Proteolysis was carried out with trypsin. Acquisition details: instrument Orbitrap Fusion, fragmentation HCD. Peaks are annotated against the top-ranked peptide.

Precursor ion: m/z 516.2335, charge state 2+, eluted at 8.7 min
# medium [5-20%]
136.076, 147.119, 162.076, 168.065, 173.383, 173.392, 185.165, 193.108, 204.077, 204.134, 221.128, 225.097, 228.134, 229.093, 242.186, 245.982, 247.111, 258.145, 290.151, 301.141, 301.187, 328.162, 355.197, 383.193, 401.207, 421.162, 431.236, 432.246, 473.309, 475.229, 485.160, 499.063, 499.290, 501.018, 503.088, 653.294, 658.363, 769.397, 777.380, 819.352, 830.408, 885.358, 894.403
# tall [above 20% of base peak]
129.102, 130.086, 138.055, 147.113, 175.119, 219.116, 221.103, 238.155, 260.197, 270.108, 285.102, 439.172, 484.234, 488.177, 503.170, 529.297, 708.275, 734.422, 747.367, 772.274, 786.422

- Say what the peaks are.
  260.20 [y2] | 529.30 [y5] | 147.11 [y1] | 129.10 [y1-H2O] | 484.23 [prec-CH4SO(2+)] | 285.10 [b2] | 772.27 [b6] | 503.17 [b3] | 439.17 [b3-CH4SO] | 708.28 [b6-CH4SO] | 130.09 [y1-NH3] | 747.37 [y6] | 221.10 [b2-CH4SO] | 270.11 [PGD internal] | 488.18 [W(+31.99)PGD internal] | 485.16 [b3-H2O] | 894.40 [y7] | 383.19 [PGDI internal] | 830.41 [y7-CH4SO] | 432.25 [y4] | 242.19 [y2-H2O] | 885.36 [b7]

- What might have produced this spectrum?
  HM(+15.99)W(+31.99)PGDIK
Reliability: probable, 90%